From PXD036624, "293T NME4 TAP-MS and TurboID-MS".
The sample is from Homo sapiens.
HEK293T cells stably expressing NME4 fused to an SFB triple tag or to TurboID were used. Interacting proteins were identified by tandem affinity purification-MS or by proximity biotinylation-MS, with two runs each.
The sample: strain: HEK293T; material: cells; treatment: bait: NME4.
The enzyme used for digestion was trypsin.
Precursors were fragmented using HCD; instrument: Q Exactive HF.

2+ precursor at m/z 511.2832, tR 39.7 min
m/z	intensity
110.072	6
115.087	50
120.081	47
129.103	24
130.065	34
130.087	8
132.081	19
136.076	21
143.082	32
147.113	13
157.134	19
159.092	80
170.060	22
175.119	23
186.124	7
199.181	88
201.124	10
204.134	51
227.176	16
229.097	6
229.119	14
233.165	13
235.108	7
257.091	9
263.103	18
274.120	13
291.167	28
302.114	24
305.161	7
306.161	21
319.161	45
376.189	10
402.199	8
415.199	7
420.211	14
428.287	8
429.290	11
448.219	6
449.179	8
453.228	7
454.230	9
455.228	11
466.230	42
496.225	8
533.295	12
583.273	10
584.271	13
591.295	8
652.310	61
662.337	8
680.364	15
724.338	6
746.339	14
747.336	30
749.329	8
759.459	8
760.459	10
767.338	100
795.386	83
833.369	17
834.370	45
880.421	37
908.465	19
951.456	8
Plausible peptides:
1) LIDFLESGK 99%
Molecular formula: C47H76N10O15
Calculated mass: 1020.5492 Da
Taxon: Homo sapiens
Neutral mass: 1020.552 Da
Residues whose order the peaks leave open: none
Matched peaks:
110.072	6	unknown
115.087	50	unknown
120.081	47	Imm-F
129.103	24	y1-H2O
130.065	34	unknown
130.087	8	y1-NH3
132.081	19	unknown
136.076	21	unknown
143.082	32	unknown
147.113	13	y1
157.134	19	unknown
159.092	80	unknown
170.060	22	unknown
175.119	23	unknown
186.124	7	y2-H2O
199.181	88	a2
201.124	10	unknown
204.134	51	y2
227.176	16	b2
229.097	6	unknown
229.119	14	unknown
233.165	13	unknown
235.108	7	unknown
257.091	9	unknown
263.103	18	unknown
274.120	13	unknown
291.167	28	y3
302.114	24	unknown
305.161	7	unknown
306.161	21	unknown
319.161	45	unknown
376.189	10	IDF internal
402.199	8	y4-H2O
415.199	7	unknown
420.211	14	y4
428.287	8	unknown
429.290	11	unknown
448.219	6	unknown
449.179	8	unknown
453.228	7	unknown
454.230	9	unknown
455.228	11	unknown
466.230	42	unknown
496.225	8	unknown
533.295	12	y5
583.273	10	unknown
584.271	13	unknown
591.295	8	unknown
652.310	61	unknown
662.337	8	unknown
680.364	15	y6
724.338	6	unknown
746.339	14	unknown
747.336	30	unknown
749.329	8	unknown
759.459	8	unknown
760.459	10	unknown
767.338	100	unknown
795.386	83	y7
833.369	17	unknown
834.370	45	unknown
880.421	37	unknown
908.465	19	y8
951.456	8	unknown